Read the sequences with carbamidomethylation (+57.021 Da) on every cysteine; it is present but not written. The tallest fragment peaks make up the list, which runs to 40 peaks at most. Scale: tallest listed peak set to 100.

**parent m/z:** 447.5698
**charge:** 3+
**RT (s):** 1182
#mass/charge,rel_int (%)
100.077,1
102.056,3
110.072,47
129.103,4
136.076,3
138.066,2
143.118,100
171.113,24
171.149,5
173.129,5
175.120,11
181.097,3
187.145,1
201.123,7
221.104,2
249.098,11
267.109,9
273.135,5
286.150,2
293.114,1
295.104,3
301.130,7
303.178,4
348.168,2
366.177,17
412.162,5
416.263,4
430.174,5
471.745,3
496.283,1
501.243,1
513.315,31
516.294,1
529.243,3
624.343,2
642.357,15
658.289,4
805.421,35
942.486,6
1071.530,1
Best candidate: AVVEHYEPLQR
Match probability: 99%
Modified residues: none
Precursor error: -0.7 ppm
Matched intensity: 90%
Bonds covered: 9 of 10
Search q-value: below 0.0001
Observed mass: 1339.688 Da
Residues whose order the peaks leave open: A1-V2
Assigned peaks:
- 175.120: y1 +R
- 303.178: y2 +Q
- 416.263: y3 +L
- 513.315: y4 +P
- 642.357: y5 +E
- 805.421: y6 +Y
- 942.486: y7 +H
- 471.745: y7++
- 1071.530: y8 +E
- 171.113: b2 +AV
- 286.150: y2-NH3
- 496.283: y4-NH3
- 624.343: y5-H2O
- 143.118: a2
- 249.098: int EH-H2O
- 267.109: int EH
- 273.135: int HY-CO
- 293.114: int YE
- 301.130: int HY
- 348.168: int VEH-H2O
- 366.177: int VEH
- 412.162: int EHY-H2O
- 430.174: int EHY
- 529.243: int VEHY
- 102.056: imm(E)
- 110.072: imm(H)
- 136.076: imm(Y)

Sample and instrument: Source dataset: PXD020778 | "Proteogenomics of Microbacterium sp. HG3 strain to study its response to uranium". In terms of species, the sample is from Microbacterium sp. Recorded for this sample: strain: HG3. Proteins were digested with trypsin. What were the spectra measured on? Q Exactive HF.